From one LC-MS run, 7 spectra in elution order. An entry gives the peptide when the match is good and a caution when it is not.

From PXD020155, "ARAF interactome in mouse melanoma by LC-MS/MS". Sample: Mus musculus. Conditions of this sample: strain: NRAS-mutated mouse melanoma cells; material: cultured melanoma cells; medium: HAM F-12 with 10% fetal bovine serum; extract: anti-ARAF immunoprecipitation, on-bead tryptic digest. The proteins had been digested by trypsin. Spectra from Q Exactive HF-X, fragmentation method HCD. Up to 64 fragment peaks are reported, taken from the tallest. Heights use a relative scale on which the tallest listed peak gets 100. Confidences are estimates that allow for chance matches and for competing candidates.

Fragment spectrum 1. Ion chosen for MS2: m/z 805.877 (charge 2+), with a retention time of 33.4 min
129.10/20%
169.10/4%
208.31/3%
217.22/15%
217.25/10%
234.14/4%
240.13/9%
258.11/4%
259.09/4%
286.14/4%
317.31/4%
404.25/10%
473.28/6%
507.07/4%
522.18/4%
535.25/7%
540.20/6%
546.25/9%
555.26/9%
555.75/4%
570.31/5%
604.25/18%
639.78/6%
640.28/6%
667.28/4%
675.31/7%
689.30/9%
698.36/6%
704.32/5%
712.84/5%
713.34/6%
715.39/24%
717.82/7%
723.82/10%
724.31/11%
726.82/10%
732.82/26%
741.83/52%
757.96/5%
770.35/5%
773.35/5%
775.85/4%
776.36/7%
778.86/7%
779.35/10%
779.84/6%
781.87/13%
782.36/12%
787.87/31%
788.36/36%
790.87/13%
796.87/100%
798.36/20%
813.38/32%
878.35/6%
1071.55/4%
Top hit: GERLNQDQLDAVSK + a calcium ion in place of two protons (+37.947 Da) (site open)
Probability: 90%
Neutral mass: 1609.739 Da
Matched peaks: y1-H2O 129.10; y2 234.14; y4 404.25; y5-NH3 540.20; b5 570.31; b10++ 604.25; b11++ 639.78; b12++ 689.30; b6 698.36; y12-NH3++ 704.32; y12++ 712.84; y12++ isotope 713.34; b13-H2O++ 723.82; b13-NH3++ 724.31; b13++ 732.82; precursor-H2O++ 796.87; y7 798.36; b7 813.38

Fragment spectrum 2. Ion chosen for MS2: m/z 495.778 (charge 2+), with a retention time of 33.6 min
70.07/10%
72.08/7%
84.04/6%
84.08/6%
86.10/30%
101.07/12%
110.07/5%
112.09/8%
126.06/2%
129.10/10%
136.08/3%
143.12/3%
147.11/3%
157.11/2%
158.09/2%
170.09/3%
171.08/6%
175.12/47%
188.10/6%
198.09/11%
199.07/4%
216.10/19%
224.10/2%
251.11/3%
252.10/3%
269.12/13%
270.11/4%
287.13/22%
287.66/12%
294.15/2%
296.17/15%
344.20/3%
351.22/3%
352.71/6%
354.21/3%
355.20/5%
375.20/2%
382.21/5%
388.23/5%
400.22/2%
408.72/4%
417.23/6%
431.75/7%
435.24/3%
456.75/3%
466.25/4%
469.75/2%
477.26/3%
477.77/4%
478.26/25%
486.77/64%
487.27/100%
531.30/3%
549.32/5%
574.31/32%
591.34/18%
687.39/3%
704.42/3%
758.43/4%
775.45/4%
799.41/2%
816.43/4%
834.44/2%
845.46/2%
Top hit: QSALPYRR
Probability: 98%
Bond coverage: 5 of 7
Neutral mass: 989.541 Da
Matched peaks: immonium P 70.07; immonium Q-NH3 84.04; immonium L/I 86.10; a1 101.07; immonium R-NH3 112.09; immonium Y 136.08; y1-H2O 157.11; y1-NH3 158.09; y1 175.12; a2 188.10; b2-H2O 198.09; b2-NH3 199.07; b2 216.10; b3-H2O 269.12; b3-NH3 270.11; b3 287.13; y4-NH3++ 287.66; y4++ 296.17; y5-NH3++ 344.20; y5++ 352.71; b4-H2O 382.21; y6++ 388.23; b4 400.22; b7++ 408.72; internal-PYR 417.23; y7++ 431.75; y3-NH3 477.26; precursor-H2O++ 486.77; precursor-NH3++ 487.27; y4-NH3 574.31; y4 591.34; y5-NH3 687.39; y5 704.42; y6-NH3 758.43; y6 775.45; b7-NH3 799.41; b7 816.43; y7-NH3 845.46

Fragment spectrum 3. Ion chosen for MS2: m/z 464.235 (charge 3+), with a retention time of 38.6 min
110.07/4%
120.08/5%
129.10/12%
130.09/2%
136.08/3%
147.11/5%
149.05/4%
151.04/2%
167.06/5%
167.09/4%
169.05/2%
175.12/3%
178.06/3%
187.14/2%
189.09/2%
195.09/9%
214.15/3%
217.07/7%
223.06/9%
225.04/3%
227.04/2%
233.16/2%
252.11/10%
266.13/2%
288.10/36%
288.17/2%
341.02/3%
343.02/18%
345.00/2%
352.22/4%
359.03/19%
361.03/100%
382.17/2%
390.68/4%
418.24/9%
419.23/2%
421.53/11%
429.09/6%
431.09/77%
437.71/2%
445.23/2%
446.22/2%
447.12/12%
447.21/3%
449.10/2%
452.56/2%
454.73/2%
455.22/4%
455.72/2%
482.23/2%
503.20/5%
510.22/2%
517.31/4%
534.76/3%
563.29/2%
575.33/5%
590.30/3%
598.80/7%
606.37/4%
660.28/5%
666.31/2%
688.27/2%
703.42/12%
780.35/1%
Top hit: GHAVGDIPGVRFK + a calcium ion in place of two protons (+37.947 Da) (site open)
Probability: 90%
Neutral mass: 1389.683 Da
Matched peaks: immonium H 110.07; immonium F 120.08; y1-H2O 129.10; y1-NH3 130.09; y1 147.11; a2 167.09; b2 195.09; b3 266.13; b6++ 288.10; y6++ 352.22; y12+++ 445.23; y10++ 563.29; y11-NH3++ 590.30; y11++ 598.80; y5 606.37; a7 660.28; b7 688.27; y6 703.42

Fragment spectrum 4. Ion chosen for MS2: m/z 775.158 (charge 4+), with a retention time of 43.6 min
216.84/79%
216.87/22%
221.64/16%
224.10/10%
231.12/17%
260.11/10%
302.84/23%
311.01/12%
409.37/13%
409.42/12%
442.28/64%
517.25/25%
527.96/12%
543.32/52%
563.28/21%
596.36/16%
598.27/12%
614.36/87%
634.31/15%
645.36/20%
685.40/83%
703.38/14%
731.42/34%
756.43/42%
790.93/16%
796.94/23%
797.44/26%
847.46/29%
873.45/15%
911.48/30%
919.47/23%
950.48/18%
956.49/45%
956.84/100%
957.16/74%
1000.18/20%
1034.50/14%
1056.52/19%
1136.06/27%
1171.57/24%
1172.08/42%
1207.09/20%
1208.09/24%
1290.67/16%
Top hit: VMSTQRVANTSTQTMGPR[Methyl]PAAAAAAATPAVR
Probability: 35%
Neutral mass: 3096.603 Da
Matched peaks: y4++ 221.64; b2 231.12; y4 442.28; y5 543.32; y6-H2O 596.36; y6 614.36; y7 685.40; y16++ 731.42; y8 756.43; y17++ 796.94; y17++ isotope 797.44; y18++ 847.46; b8 873.45; y19++ 911.48; y29+++ 956.49; y30+++ 1000.18; b20-NH3++ 1056.52; b22++ 1136.06; b23++ 1171.57; b23++ isotope 1172.08; b24++ 1207.09

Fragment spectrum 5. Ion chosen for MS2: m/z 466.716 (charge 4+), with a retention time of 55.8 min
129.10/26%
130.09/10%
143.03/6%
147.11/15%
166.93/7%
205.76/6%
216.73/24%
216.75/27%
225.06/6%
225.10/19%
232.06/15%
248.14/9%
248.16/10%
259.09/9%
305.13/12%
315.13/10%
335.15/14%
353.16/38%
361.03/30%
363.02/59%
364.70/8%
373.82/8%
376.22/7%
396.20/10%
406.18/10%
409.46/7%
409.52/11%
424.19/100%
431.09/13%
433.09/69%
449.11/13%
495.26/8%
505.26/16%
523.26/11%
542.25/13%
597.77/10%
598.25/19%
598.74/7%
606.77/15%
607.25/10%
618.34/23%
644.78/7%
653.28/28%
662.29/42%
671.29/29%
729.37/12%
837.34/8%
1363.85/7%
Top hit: HSQAVEELADQLEQTK plus a calcium ion in place of two protons (+37.947 Da), site not determined
Probability: 90%
Neutral mass: 1862.835 Da
Matched peaks: y1-H2O 129.10; y1-NH3 130.09; y1 147.11; b2 225.10; y2 248.16; internal-EE 259.09; b3-H2O 335.15; b3 353.16; y6-H2O++ 364.70; y3 376.22; a4 396.20; b4-H2O 406.18; b4 424.19; a5 495.26; y4 505.26; b5 523.26; y9++ 542.25; y10-H2O++ 597.77; y10++ 606.77; y5 618.34; y11-H2O++ 662.29; y11++ 671.29; y6-NH3 729.37

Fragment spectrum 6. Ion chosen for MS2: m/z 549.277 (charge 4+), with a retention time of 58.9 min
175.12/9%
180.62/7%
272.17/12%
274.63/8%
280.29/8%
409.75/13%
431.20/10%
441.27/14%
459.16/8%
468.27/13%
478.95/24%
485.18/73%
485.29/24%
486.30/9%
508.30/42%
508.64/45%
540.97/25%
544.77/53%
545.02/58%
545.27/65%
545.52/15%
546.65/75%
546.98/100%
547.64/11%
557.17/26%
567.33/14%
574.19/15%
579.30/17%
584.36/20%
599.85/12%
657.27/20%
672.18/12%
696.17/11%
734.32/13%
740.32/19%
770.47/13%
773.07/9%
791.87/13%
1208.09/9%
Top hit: AGFAGDDAPRAVFPSIVGRPR and a calcium ion in place of two protons (+37.947 Da), position not fixed by the fragments
Probability: 40%
Neutral mass: 2193.079 Da
Matched peaks: y1 175.12; y2 272.17; y8++ 441.27; y4-NH3 468.27; y4 485.29; y14+++ 508.30; y14+++ isotope 508.64; precursor-H2O++++ 544.77; precursor-NH3++++ 545.02; precursor-NH3++++ isotope 545.27; y15+++ 546.65; y15+++ isotope 546.98; b6 557.17; y5-NH3 567.33; y5 584.36; y11++ 599.85; b13++ 657.27; b7 672.18; b15-H2O++ 740.32

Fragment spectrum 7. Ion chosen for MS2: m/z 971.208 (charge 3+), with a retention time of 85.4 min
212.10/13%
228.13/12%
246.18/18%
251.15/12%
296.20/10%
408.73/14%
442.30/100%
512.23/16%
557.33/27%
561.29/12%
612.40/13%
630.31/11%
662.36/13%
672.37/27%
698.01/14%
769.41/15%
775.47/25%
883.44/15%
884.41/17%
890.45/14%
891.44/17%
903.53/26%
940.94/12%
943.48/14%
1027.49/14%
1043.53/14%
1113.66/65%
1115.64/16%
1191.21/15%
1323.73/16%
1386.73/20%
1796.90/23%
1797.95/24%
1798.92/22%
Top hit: LGTEEISPRVLQSLGSEPIQYAVPVVK with an M+2 precursor
Probability: 90%
Bond coverage: 7 of 26
Neutral mass: 2910.602 Da (M+2 peak)
Matched peaks: y2 246.18; internal-VPV 296.20; y4 442.30; b5-H2O 512.23; y10++ 557.33; y6 612.40; b12++ 662.36; internal-PIQYAV 672.37; y7 775.47; b17-NH3++ 890.45; y8 903.53; y10 1113.66; b12 1323.73